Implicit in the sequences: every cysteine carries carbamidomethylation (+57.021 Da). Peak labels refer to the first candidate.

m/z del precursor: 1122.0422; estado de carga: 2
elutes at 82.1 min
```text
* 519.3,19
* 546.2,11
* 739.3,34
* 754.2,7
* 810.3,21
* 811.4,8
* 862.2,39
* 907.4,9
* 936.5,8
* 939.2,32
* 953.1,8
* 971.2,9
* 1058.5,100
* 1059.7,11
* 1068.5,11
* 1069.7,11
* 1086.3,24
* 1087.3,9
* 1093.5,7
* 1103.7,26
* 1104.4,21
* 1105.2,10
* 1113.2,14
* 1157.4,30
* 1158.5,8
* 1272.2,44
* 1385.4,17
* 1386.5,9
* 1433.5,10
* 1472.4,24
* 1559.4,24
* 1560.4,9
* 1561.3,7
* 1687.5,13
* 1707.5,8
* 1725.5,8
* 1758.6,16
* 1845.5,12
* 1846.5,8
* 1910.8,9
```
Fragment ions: y5 at 519.3; y7 +GY at 739.3; y8 +A at 810.3; y9 +E at 939.2; y12 +DAM(+15.99) at 1272.2; y13 +L at 1385.4; y14 +S at 1472.4; y15 +S at 1559.4; y16 +Q at 1687.5; y17 +A at 1758.6; y18 +S at 1845.5; b10 at 971.2; b14 at 1433.5; b19 at 1910.8; b8-NH3 at 754.2; b17-NH3 at 1707.5; y21++ or a11 at 1058.5; b11-H2O or y10-H2O at 1068.5; y10 or b11 at 1086.3; y11 or b12 at 1157.4; y8 isotope at 811.4; y13 isotope at 1386.5; y15 isotope at 1560.4; y18 isotope at 1846.5
Sequence: QAVVSAQSSLDAM(+15.99)EAGYSVGTR
Certainty: 99%
PTMs: oxidation on M13 | Chemical formula: C92H151N27O36S | Calculated mass: 2242.0536 Da | Error: +7.3 ppm | Explained intensity: 71% | Cleavages seen: 12 of 21 | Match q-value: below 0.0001

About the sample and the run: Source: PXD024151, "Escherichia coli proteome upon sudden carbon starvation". The specimen is from Escherichia coli. Experimental condition: material: cells. Proteolytic enzyme: trypsin. Mass spectrometer LTQ Orbitrap Elite, fragmentation CID. Fragment masses are of low resolution, good to about 0.5 m/z.